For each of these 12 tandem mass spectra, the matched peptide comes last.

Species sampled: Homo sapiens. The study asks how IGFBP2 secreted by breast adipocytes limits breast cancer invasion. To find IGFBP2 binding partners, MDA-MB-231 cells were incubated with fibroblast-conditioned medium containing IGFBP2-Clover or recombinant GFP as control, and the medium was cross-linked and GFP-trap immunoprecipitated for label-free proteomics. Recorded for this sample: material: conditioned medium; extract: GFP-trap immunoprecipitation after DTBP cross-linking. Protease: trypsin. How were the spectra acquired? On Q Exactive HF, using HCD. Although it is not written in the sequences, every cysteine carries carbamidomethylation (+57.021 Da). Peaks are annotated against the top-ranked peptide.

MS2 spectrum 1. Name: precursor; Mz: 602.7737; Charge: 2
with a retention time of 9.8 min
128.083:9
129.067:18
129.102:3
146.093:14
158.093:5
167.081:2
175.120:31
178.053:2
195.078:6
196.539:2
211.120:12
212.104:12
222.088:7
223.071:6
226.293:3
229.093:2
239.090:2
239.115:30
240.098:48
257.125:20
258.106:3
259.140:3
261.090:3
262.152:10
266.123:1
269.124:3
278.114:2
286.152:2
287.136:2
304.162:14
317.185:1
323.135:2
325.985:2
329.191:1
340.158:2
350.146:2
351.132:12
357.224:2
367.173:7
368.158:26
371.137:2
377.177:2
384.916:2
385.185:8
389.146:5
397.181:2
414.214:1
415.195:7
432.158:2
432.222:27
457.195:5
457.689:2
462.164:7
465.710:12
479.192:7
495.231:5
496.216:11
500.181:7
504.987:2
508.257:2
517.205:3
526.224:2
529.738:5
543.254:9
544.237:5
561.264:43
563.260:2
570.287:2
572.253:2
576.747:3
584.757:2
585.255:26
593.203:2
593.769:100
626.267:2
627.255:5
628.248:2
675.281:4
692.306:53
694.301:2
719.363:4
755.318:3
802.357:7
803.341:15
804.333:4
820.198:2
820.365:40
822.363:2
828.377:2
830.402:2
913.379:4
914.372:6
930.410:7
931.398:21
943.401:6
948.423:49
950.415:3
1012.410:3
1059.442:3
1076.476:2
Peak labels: {"175.120": "y1 +R", "304.162": "y2 +E", "432.222": "y3 +Q", "561.264": "y4 +E", "692.306": "y5 +M", "820.365": "y6 +Q", "948.423": "y7 +Q", "1076.476": "y8 +Q", "257.125": "b2 +QQ", "385.185": "b3 +Q", "158.093": "y1-NH3", "286.152": "y2-H2O", "287.136": "y2-NH3", "414.214": "y3-H2O", "415.195": "y3-NH3", "543.254": "y4-H2O", "544.237": "y4-NH3", "675.281": "y5-NH3", "802.357": "y6-H2O", "803.341": "y6-NH3", "930.410": "y7-H2O", "931.398": "y7-NH3", "465.710": "y7-H2O++", "529.738": "y8-H2O++", "239.115": "b2-H2O", "240.098": "b2-NH3", "367.173": "b3-H2O", "368.158": "b3-NH3", "495.231": "b4-H2O", "496.216": "b4-NH3", "627.255": "b5-NH3", "755.318": "b6-H2O", "1012.410": "b8-H2O", "593.769": "prec-H2O++", "261.090": "internal ME"}
Candidates:
  QQQQMEQER (near certain, 99%)
Matched intensity: 69%; Stretches of unproven order: none

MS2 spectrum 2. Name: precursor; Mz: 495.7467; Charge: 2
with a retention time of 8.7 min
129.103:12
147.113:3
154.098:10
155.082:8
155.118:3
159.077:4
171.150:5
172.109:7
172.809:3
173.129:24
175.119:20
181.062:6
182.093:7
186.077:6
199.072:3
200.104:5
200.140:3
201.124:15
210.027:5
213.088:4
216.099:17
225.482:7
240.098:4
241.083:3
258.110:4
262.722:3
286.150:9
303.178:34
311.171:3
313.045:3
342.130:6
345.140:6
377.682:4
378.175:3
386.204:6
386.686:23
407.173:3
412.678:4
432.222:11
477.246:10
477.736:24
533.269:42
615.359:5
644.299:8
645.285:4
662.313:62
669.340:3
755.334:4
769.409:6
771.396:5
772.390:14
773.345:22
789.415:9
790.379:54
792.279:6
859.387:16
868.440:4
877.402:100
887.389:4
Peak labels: {"175.119": "y1 +R", "303.178": "y2 +Q", "432.222": "y3 +E", "533.269": "y4 +T", "662.313": "y5 +E", "877.402": "y7 +SQ", "201.124": "b2 +IS", "286.150": "y2-NH3", "644.299": "y5-H2O", "645.285": "y5-NH3", "773.345": "y6-NH3", "386.686": "y6-H2O++", "859.387": "y7-H2O", "311.171": "b3-H2O", "173.129": "a2", "216.099": "internal SQ", "240.098": "internal QE-H2O", "258.110": "internal QE", "345.140": "internal SQE"}
Candidates:
  ISQETEQR (near certain, 99%)
Matched intensity: 60%; Stretches of unproven order: none

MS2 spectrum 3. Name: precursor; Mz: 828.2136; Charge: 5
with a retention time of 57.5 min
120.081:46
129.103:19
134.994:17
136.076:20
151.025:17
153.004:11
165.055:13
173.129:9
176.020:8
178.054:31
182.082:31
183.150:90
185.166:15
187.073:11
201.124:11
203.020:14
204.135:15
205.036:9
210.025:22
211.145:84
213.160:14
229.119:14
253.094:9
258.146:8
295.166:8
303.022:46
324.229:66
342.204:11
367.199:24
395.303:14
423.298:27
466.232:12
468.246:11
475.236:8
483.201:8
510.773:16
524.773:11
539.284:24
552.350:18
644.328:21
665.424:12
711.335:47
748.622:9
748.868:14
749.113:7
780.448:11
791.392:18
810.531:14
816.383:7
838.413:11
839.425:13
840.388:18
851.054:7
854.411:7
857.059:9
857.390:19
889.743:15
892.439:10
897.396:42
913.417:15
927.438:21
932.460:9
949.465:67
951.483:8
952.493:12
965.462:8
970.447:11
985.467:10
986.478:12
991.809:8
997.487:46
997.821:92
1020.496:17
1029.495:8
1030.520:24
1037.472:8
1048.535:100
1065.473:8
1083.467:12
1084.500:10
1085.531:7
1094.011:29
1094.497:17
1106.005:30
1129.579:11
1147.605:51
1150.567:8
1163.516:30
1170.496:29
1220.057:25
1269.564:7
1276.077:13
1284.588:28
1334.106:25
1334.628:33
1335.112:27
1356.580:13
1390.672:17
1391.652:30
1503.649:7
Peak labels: {"204.135": "y2 +GK", "367.199": "y3 +Y", "468.246": "y4 +T", "539.284": "y5 +A", "711.335": "y7 +GD", "897.396": "y9 +GE", "1083.467": "y11 +GE", "1170.496": "y12 +S", "1269.564": "y13 +V", "1356.580": "y14 +S", "1503.649": "y15 +F", "816.383": "y16++ +K", "913.417": "y18++ +GH", "970.447": "y19++ +N", "1106.005": "y22++ +GDV", "1163.516": "y23++ +D", "1220.057": "y24++ +L", "1284.588": "y25++ +E", "1334.106": "y26++ +V", "889.743": "y26+++", "1390.672": "y27++ +L", "927.438": "y27+++", "997.487": "y29+++ +PI", "1030.520": "y30+++ +V", "644.328": "b6", "791.392": "b7 +F", "892.439": "b8 +T", "949.465": "b9 +G", "475.236": "b9++", "1048.535": "b10 +V", "524.773": "b10++", "1147.605": "b11 +V", "129.103": "y1-H2O", "1276.077": "y25-NH3++", "466.232": "b9-H2O++", "1129.579": "b11-H2O", "183.150": "internal PI-CO", "185.166": "internal LV-CO", "187.073": "internal GE", "201.124": "internal VE-CO", "211.145": "internal PI", "213.160": "internal LV", "229.119": "internal VE", "258.146": "internal TGV", "324.229": "internal PIL", "342.204": "internal LVE", "423.298": "internal VPIL", "665.424": "internal PILVEL", "120.081": "imm. F", "136.076": "imm. Y", "997.821": "y29+++ 13C"}
Candidates:
  SKGEELFTGVVPILVELDGDVNGHKFSVSGEGEGDATYGK (near certain, 99%)
Matched intensity: 66%; Stretches of unproven order: S1-L6, P12-I13, G19-V21, G23-H24, G30-E31, G32-E33, G34-D35, G39-K40

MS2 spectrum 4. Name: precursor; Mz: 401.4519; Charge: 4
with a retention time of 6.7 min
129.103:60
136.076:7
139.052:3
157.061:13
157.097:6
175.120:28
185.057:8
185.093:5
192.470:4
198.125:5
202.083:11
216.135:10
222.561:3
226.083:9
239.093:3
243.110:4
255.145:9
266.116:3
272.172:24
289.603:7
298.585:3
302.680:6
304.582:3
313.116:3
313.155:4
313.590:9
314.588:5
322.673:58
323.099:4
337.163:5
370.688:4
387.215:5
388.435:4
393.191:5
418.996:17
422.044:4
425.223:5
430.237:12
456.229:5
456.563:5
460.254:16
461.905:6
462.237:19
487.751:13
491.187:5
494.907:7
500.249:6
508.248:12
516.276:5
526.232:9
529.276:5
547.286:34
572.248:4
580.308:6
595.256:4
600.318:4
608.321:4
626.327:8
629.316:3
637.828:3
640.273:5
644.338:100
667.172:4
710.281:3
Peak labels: {"175.120": "y1 +R", "272.172": "y2 +P", "460.254": "y4 +ST", "547.286": "y5 +S", "644.338": "y6 +P", "322.673": "y6++", "430.237": "y8++ +SK", "487.751": "y9++ +D", "580.308": "y11++ +GK", "425.223": "y12+++ +N", "202.083": "b2 +SN", "255.145": "y2-NH3", "529.276": "y5-H2O", "626.327": "y6-H2O", "185.057": "b2-NH3", "313.116": "b3-NH3", "157.097": "internal PS-CO", "185.093": "internal PS", "198.125": "internal SK-H2O", "216.135": "internal SK", "243.110": "internal NQ"}
Candidates:
  SNQNGKDSKPSSTPR (near certain, 99%)
Matched intensity: 55%; Stretches of unproven order: S1-N2, G5-K6, S8-K9, S12-T13

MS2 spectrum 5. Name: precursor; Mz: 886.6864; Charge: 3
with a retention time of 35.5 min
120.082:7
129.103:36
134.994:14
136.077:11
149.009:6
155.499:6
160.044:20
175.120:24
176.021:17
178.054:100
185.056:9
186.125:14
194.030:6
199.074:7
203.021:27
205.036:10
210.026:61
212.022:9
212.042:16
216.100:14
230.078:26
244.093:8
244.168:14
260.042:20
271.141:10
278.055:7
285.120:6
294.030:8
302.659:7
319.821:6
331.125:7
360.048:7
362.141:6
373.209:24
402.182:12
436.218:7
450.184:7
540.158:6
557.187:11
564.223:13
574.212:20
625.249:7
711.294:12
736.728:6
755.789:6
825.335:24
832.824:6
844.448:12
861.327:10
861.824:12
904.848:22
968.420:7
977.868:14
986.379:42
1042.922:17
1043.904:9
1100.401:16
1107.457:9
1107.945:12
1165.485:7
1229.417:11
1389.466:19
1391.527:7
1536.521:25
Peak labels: {"175.120": "y1 +R", "450.184": "y3 +CD", "564.223": "y4 +N", "711.294": "y5 +F", "825.335": "y6 +N", "1100.401": "y8 +CD", "1229.417": "y9 +E", "1389.466": "y10 +C", "1536.521": "y11 +F", "832.824": "y12++ +K", "861.327": "y13++ +G", "904.848": "y14++ +S", "986.379": "y15++ +Y", "1042.922": "y16++ +I", "1107.457": "y17++ +E", "230.078": "b2 +DN", "331.125": "b3 +T", "574.212": "b5 +NE", "977.868": "y15-NH3++", "557.187": "b5-NH3", "436.218": "internal YSGK", "120.082": "imm. F", "136.077": "imm. Y", "861.824": "y13++ 13C"}
Candidates:
  DNTNEIYSGKFCECDNFNCDR (near certain, 99%)
Matched intensity: 39%; Stretches of unproven order: D1-N2, C14-D15, C19-D20

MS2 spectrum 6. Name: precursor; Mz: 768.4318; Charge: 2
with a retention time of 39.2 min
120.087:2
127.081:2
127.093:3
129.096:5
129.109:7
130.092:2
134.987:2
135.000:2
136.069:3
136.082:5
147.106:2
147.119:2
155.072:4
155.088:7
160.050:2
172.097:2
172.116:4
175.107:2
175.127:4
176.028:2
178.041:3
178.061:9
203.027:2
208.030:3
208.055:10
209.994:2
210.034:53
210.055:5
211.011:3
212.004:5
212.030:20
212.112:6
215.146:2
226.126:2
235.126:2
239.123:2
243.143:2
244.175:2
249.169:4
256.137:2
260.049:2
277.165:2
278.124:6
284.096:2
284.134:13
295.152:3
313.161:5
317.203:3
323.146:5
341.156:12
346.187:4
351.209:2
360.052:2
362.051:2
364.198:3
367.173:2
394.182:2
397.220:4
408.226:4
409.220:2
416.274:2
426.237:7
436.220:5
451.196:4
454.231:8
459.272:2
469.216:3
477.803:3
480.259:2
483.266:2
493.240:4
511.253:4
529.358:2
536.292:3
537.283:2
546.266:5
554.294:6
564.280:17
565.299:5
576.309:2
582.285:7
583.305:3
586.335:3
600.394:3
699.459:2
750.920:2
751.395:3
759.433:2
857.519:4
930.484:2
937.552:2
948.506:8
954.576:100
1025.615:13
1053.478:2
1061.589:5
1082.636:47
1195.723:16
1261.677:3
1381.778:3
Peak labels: {"600.394": "y6", "699.459": "y7 +V", "857.519": "y9 +GT", "954.576": "y10 +P", "1025.615": "y11 +A", "1082.636": "y12 +G", "1195.723": "y13 +L", "1381.778": "y15 +GE", "454.231": "b5", "511.253": "b6 +G", "582.285": "b7 +A", "937.552": "y10-NH3", "436.220": "b5-H2O", "493.240": "b6-H2O", "564.280": "b7-H2O", "426.237": "a5", "554.294": "a7", "759.433": "prec-H2O++"}
Candidates:
  GPGELGAPGTVALVAAR (near certain, 99%)
Matched intensity: 42%; Stretches of unproven order: G1-P2, G3-E4, G9-T10, A12-R17

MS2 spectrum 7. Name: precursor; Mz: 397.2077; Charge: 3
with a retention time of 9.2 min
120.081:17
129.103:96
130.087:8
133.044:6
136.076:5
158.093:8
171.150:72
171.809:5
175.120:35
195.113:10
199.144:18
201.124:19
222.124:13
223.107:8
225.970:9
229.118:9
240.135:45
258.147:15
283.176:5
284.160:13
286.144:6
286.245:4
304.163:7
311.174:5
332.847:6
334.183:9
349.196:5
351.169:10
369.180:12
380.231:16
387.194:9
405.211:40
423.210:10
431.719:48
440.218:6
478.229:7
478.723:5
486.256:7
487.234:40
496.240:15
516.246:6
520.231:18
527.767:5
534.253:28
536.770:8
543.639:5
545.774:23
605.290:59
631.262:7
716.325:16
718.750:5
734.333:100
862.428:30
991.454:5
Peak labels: {"175.120": "y1 +R", "304.163": "y2 +E", "405.211": "y3 +T", "534.253": "y4 +E", "605.290": "y5 +A", "734.333": "y6 +E", "862.428": "y7 +K", "431.719": "y7++", "496.240": "y8++ +E", "545.774": "y9++ +V", "199.144": "b2 +VV", "158.093": "y1-NH3", "516.246": "y4-H2O", "716.325": "y6-H2O", "423.210": "y7-NH3++", "487.234": "y8-H2O++", "536.770": "y9-H2O++", "284.160": "b5-H2O++", "171.150": "a2", "201.124": "internal VE-CO", "229.118": "internal VE", "240.135": "internal EK-H2O", "258.147": "internal EK", "486.256": "internal VEKE"}
Candidates:
  VVEKEAETER (near certain, 99%)
Matched intensity: 67%; Stretches of unproven order: none

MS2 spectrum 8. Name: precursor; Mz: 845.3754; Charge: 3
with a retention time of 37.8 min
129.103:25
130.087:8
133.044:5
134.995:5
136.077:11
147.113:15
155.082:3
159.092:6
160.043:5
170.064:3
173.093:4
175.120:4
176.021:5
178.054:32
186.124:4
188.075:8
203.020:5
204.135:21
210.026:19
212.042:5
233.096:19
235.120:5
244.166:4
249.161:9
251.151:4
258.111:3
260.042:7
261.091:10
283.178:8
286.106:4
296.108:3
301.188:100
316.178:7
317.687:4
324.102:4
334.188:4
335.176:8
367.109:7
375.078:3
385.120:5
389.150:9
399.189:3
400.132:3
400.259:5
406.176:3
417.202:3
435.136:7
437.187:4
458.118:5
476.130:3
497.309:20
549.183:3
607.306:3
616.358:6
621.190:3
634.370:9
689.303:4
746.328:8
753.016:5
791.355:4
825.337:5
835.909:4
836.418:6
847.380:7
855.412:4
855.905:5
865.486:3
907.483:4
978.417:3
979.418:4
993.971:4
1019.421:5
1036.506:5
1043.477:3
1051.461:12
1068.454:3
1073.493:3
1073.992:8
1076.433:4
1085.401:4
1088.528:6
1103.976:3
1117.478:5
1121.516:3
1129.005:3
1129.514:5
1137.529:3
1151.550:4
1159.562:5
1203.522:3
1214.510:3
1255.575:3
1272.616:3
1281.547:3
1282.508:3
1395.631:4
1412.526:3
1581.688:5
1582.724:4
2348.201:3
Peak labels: {"147.113": "y1 +K", "204.135": "y2 +G", "301.188": "y3 +P", "400.259": "y4 +V", "497.309": "y5 +P", "249.161": "y5++", "634.370": "y6 +H", "317.687": "y6++", "907.483": "y8 +CI", "1151.550": "y10 +DE", "1395.631": "y12 +DE", "1581.688": "y13 +W", "791.355": "y13++", "855.412": "y14++ +K", "1073.493": "y17++ +CYL", "1137.529": "y18++ +Q", "261.091": "b2 +ME", "389.150": "b3 +Q", "549.183": "b4 +C", "825.337": "b6 +YL", "1019.421": "b15++", "1117.478": "b17++ +PV", "129.103": "y1-H2O", "130.087": "y1-NH3", "186.124": "y2-H2O", "283.178": "y3-H2O", "689.303": "y12-H2O++", "1129.005": "y18-NH3++", "233.096": "a2", "155.082": "internal PG", "235.120": "internal HP", "251.151": "internal IH", "258.111": "internal EQ", "296.108": "internal CY-CO", "324.102": "internal CY", "334.188": "internal HPV", "437.187": "internal CYL", "133.044": "imm. C(cam)", "136.077": "imm. Y", "159.092": "imm. W", "1129.514": "y18-NH3++ 13C"}
Candidates:
  MEQCYLKWDEDECIHPVPGK (near certain, 99%)
Matched intensity: 55%; Stretches of unproven order: M1-E2, Y5-L6, D9-E10, D11-E12, C13-I14

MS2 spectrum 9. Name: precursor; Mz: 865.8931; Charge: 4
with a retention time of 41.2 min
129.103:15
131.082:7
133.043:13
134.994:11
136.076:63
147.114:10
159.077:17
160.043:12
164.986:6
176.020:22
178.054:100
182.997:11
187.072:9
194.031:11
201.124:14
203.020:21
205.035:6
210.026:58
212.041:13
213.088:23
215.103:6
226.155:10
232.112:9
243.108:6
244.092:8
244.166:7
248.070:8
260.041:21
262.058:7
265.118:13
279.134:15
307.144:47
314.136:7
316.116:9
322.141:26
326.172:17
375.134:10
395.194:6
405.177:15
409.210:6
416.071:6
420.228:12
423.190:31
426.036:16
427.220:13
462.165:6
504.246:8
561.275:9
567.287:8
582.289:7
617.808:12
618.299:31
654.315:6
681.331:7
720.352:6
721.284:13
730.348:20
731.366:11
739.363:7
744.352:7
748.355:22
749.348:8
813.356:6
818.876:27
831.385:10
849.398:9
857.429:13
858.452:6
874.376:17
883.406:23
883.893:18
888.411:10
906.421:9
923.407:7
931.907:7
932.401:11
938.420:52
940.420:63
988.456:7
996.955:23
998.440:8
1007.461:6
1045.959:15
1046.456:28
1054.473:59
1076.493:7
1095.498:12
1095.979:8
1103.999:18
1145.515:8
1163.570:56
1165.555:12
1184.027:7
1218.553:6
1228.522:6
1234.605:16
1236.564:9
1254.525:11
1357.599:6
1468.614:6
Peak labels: {"147.114": "y1 +K", "307.144": "y2 +C", "420.228": "y3 +I", "567.287": "y4 +F", "681.331": "y5 +N", "938.420": "y7 +PC", "1163.570": "y9 +PK", "582.289": "y9++", "1234.605": "y10 +A", "617.808": "y10++", "818.876": "y13++ +CNQ", "883.406": "y14++ +E", "940.420": "y15++ +N", "996.955": "y16++ +L", "1054.473": "y17++ +D", "1103.999": "y18++ +V", "1184.027": "y19++ +C", "159.077": "b2 +TG", "322.141": "b3 +Y", "423.190": "b4 +T", "748.355": "b7 +PDI", "849.398": "b8 +T", "906.421": "b9 +G", "1007.461": "b10 +T", "1254.525": "b12 +SC", "1468.614": "b14 +VD", "129.103": "y1-H2O", "874.376": "y14-H2O++", "931.907": "y15-NH3++", "988.456": "y16-NH3++", "1045.959": "y17-NH3++", "1095.498": "y18-NH3++", "1218.553": "y20-H2O++", "405.177": "b4-H2O", "730.348": "b7-H2O", "831.385": "b8-H2O", "888.411": "b9-H2O", "1076.493": "b11-H2O", "131.082": "a2", "395.194": "a4", "720.352": "a7", "213.088": "internal PD", "215.103": "internal VD", "226.155": "internal PK", "243.108": "internal NQ", "244.092": "internal NE", "248.070": "internal SC", "265.118": "internal YT", "314.136": "internal TPD", "326.172": "internal PDI", "375.134": "internal CVD", "427.220": "internal TPDI", "462.165": "internal SCVD", "744.352": "internal PKPCNF", "133.043": "imm. C(cam)", "136.076": "imm. Y", "932.401": "y15-NH3++ 13C", "1046.456": "y17-NH3++ 13C"}
Candidates:
  TGYTPDITGTSCVDLNECNQAPKPCNFICK (near certain, 99%)
Matched intensity: 63%; Stretches of unproven order: T1-G2, P5-I7, C18-Q20, P22-K23, P24-C25

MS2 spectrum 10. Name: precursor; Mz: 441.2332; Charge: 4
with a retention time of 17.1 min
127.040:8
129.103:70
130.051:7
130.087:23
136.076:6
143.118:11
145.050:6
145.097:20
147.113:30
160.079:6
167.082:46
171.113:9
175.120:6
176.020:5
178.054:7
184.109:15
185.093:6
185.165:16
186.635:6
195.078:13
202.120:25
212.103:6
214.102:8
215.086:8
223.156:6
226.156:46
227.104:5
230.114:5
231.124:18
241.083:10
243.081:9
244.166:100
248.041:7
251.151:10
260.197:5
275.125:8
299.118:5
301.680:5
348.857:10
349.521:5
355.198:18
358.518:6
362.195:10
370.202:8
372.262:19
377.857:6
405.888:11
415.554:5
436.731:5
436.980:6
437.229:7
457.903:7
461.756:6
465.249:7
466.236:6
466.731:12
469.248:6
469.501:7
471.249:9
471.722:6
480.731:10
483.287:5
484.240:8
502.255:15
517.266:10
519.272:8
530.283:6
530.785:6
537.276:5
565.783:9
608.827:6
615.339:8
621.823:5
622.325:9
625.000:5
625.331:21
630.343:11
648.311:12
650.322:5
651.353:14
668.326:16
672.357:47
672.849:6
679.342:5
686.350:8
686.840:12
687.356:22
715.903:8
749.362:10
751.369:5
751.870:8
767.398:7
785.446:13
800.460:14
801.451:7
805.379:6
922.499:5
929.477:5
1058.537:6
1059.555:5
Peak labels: {"147.113": "y1 +K", "244.166": "y2 +P", "502.255": "y4 +EE", "615.339": "y5 +L", "672.357": "y6 +G", "785.446": "y7 +L", "922.499": "y8 +H", "461.756": "y8++", "1059.555": "y9 +H", "530.283": "y9++", "651.353": "y12++ +GGK", "129.103": "y1-H2O", "130.087": "y1-NH3", "226.156": "y2-H2O", "355.198": "y3-H2O", "484.240": "y4-H2O", "212.103": "b2-CH4SO", "480.731": "b9-NH3++", "537.276": "b10-NH3++", "565.783": "b11-NH3++", "621.823": "b12-H2O++", "622.325": "b12-NH3++", "686.350": "b13-H2O++", "686.840": "b13-NH3++", "751.369": "b14-NH3++", "436.731": "prec-H2O++++", "436.980": "prec-NH3++++", "437.229": "prec-NH3++++ 13C", "530.785": "y9++ 13C", "751.870": "b14-NH3++ 13C"}
Candidates:
  QM(+15.99)GKGGKHHLGLEEPK (near certain, 99%)
Matched intensity: 44%; Stretches of unproven order: Q1-K4, G5-K7

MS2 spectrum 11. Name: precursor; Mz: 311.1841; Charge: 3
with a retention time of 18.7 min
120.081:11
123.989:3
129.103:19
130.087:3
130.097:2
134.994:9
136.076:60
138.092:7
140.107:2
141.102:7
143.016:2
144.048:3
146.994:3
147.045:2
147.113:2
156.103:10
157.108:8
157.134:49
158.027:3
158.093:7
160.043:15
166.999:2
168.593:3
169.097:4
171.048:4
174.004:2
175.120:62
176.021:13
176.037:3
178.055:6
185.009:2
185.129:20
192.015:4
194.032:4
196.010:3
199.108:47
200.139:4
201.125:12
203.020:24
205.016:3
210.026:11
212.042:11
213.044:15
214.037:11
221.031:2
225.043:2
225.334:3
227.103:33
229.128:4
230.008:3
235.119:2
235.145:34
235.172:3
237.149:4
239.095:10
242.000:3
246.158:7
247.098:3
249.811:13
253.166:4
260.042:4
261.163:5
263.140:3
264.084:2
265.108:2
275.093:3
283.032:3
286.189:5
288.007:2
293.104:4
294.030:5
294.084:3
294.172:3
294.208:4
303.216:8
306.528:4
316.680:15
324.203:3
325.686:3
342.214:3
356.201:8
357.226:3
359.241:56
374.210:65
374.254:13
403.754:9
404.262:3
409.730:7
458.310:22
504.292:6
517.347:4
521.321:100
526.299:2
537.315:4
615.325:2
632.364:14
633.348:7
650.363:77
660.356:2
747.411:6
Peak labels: {"175.120": "y1 +R", "303.216": "y2 +K", "374.254": "y3 +A", "521.321": "y4 +F", "261.163": "y4++", "650.363": "y5 +E", "325.686": "y5++", "747.411": "y6 +P", "374.210": "y6++", "249.811": "y6+++", "409.730": "y7++ +A", "185.129": "b2 +LA", "157.108": "y1-H2O", "158.093": "y1-NH3", "286.189": "y2-NH3", "357.226": "y3-NH3", "504.292": "y4-NH3", "632.364": "y5-H2O", "633.348": "y5-NH3", "316.680": "y5-H2O++", "157.134": "a2", "141.102": "internal AP-CO", "169.097": "internal AP", "199.108": "internal PE-CO", "200.139": "internal AK", "227.103": "internal PE", "120.081": "imm. F"}
Candidates:
  LAPEFAKR (near certain, 99%)
Matched intensity: 53%; Stretches of unproven order: none

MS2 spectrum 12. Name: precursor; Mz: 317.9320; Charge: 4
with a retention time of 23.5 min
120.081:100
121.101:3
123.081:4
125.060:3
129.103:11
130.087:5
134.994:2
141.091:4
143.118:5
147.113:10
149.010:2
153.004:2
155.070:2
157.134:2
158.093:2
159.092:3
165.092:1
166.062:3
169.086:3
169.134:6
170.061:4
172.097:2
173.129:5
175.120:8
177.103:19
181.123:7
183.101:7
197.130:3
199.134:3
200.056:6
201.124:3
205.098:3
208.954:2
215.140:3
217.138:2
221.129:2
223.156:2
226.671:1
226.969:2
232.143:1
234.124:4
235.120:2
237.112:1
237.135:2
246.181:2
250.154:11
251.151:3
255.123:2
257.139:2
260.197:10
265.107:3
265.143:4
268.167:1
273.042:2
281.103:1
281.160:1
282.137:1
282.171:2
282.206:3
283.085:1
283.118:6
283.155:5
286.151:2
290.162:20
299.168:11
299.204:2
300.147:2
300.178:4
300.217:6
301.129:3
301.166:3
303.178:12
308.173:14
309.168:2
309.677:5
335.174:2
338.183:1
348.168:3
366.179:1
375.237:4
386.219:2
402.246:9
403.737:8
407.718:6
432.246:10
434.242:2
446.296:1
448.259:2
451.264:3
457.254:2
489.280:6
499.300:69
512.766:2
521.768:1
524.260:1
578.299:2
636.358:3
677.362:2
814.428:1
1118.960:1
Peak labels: {"147.113": "y1 +K", "335.174": "y3 +GM", "232.143": "y4++ +K", "578.299": "y5 +D", "677.362": "y6 +V", "814.428": "y7 +H", "407.718": "y7++", "457.254": "y8++ +V", "521.768": "y9++ +E", "129.103": "y1-H2O", "130.087": "y1-NH3", "512.766": "y9-H2O++"}
Candidates:
  ILEVHVDKGMK (very likely, 90%)
Matched intensity: 8%; Stretches of unproven order: G9-M10